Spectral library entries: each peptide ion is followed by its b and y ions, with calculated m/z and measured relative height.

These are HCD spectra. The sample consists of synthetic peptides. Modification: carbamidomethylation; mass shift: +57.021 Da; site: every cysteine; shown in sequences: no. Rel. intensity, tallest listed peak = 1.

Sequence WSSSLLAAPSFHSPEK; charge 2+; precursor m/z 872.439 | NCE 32
[147.113,0.04] y1
[274.119,0.15] b2
[276.155,0.03] y2
[361.151,0.03] b3
[373.208,0.23] y3
[448.183,0.03] b4
[460.240,0.22] y4
[464.730,0.03] y8++
[561.267,0.09] b5
[592.309,0.02] y11++
[597.299,0.20] y5
[648.851,0.01] y12++
[674.351,0.06] b6
[686.338,0.01] b13++
[692.367,0.01] y13++
[735.883,0.02] y14++
[744.367,0.07] y6
[745.388,0.06] b7
[779.399,0.01] y15++
[799.386,0.01] b15++
[816.425,0.03] b8
[831.400,0.07] y7
[928.452,1.00] y8
[999.489,0.62] y9
[1000.510,0.27] b10
[1070.526,0.72] y10
[1183.611,0.46] y11
[1284.637,0.01] b12
[1296.695,0.09] y12
[1371.669,0.01] b13
[1383.727,0.07] y13
[1470.759,0.08] y14
[1557.791,0.04] y15

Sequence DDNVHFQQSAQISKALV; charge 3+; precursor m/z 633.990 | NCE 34
[118.086,0.85] y1
[231.061,0.71] b2
[231.170,0.35] y2
[302.207,0.07] y3
[315.713,0.06] y6++
[345.104,0.48] b3
[364.654,0.05] b6++
[428.683,0.29] b7++
[430.302,0.41] y4
[444.173,0.18] b4
[492.712,0.24] b8++
[517.334,1.00] y5
[536.228,0.35] b9++
[571.747,0.09] b10++
[581.231,0.82] b5
[630.419,0.58] y6
[635.776,0.07] b11++
[692.318,0.10] b12++
[728.300,0.54] b6
[758.477,0.26] y7
[829.514,0.12] y8
[835.400,0.19] b15++
[856.358,0.72] b7
[916.546,0.05] y9
[984.417,0.36] b8
[1071.449,0.14] b9
[1142.486,0.12] b10
[1270.545,0.16] b11
[1383.629,0.04] b12

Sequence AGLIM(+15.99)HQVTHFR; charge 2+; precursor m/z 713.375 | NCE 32
[175.119,0.19] y1
[242.150,0.73] b3
[322.187,0.30] y2
[459.246,0.19] y3
[462.744,0.39] y7++
[536.261,0.43] y8++
[560.294,0.60] y4
[592.803,0.34] y9++
[659.362,0.50] y5
[787.421,0.77] y6
[866.455,0.20] b8
[924.480,1.00] y7
[1071.515,0.29] y8

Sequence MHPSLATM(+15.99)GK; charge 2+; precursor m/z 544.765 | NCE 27
[147.113,0.01] y1
[204.134,0.01] y2
[269.107,0.91] b2
[351.170,0.02] y3
[366.159,0.01] b3
[410.715,0.08] y8++
[452.217,0.01] y4
[479.245,0.09] y9++
[523.254,0.02] y5
[636.339,0.02] y6
[723.371,0.04] y7
[820.423,1.00] y8
[957.482,0.01] y9

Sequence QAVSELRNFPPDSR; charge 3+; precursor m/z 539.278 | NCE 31
[175.119,0.15] y1
[200.103,0.10] b2
[262.151,1.00] y2
[286.145,0.22] y5++
[299.171,0.03] b3
[377.178,0.02] y3
[474.231,0.29] y4
[551.294,0.35] y9++
[571.283,0.40] y5
[615.815,0.15] y10++
[659.331,0.87] y11++
[708.865,0.59] y12++
[744.384,0.25] y13++
[832.395,0.08] y7

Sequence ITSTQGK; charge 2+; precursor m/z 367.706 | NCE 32
[147.113,0.22] y1
[204.134,0.34] y2
[215.139,0.21] b2
[332.193,0.30] y3
[433.241,0.32] y4
[520.273,0.81] y5
[621.320,1.00] y6

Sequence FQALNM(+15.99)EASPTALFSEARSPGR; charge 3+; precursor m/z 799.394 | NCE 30
[165.100,0.28] y3++
[175.119,0.05] y1
[276.134,0.86] b2
[322.185,0.05] y6++
[329.193,0.03] y3
[347.171,0.90] b3
[416.225,0.04] y4
[430.223,0.02] y8++
[460.255,0.10] b4
[503.757,0.03] y9++
[560.299,0.03] y10++
[574.298,0.03] b5
[595.817,0.03] y11++
[643.363,0.06] y6
[694.868,0.62] y13++
[721.334,0.02] b6
[738.384,0.76] y14++
[773.902,0.96] y15++
[838.424,0.86] y16++
[859.438,0.03] y8
[911.941,0.45] y17++
[968.963,1.00] y18++
[1025.505,0.42] y19++
[1061.023,0.68] y20++